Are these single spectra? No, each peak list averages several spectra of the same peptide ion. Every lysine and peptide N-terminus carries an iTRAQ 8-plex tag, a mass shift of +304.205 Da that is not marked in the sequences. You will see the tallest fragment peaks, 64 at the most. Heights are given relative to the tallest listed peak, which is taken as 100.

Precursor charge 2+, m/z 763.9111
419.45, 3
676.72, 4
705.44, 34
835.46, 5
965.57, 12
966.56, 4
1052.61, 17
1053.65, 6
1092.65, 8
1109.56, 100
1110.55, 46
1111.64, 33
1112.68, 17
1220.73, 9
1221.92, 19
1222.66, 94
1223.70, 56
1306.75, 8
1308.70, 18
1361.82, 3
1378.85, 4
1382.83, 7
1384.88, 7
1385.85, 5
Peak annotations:
y7	705.44
y9 +ME	965.57
y10 +S	1052.61
y11 +G	1109.56
y11-NH3	1092.65
y9 M+1	966.56
y11 M+1	1110.55
Match: LGSMETGTGLTR
Probability: 0.90
Mods: only the fixed ones; Formula: C56[13C]7H111N18[15N]O22S; Monoisotopic mass: 1525.8077 Da; Protein: Tripeptidyl-peptidase 2 (TPP2, F4JVN6); Order not shown by the fragments: M4-E5, T6-R12

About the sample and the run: The sample was prepared from Arabidopsis thaliana. Precursor fragmentation: CID. Fragment tolerance: 0.5 m/z.